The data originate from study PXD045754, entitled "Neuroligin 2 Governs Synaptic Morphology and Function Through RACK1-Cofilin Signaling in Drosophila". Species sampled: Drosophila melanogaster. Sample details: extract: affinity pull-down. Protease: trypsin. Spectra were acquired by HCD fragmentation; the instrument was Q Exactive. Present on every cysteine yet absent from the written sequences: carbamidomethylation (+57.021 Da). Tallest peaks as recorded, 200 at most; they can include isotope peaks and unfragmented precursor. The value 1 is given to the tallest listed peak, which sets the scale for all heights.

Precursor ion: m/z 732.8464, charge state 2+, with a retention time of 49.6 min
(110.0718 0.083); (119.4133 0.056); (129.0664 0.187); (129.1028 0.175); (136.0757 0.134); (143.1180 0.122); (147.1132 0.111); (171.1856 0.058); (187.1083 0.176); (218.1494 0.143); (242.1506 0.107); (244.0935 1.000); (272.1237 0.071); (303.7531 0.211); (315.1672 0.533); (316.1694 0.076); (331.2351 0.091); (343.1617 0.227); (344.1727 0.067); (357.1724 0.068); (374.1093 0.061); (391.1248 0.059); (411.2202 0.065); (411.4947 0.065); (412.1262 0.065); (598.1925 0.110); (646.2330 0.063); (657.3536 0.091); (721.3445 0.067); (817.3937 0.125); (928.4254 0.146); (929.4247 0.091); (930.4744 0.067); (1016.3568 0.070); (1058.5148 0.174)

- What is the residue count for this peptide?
  Length: 14 residues.

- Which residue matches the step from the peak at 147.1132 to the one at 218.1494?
  The observed gap, 71.0362, agrees with the residue mass of alanine (A), 71.0371.

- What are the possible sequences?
  AGDVIQCGM(+15.99)ADLAK 0.99

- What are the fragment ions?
  147.11 y(1) | 218.15 y(2) | 331.24 y(3) | 129.07 b(2) | 244.09 b(3) | 343.16 b(4) | 129.10 y(1)-H2O | 657.35 y(7)-CH4SO | 817.39 y(8)-CH4SO | 315.17 a(4) | 272.12 internal-GDV | 316.17 a(4) M+1

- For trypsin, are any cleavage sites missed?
  None.

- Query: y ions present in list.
  y1, y2 and y3.

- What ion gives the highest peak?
  The signal at m/z 244.0935 corresponds to b(3), namely the first 3 residues (AGD), charge 1+.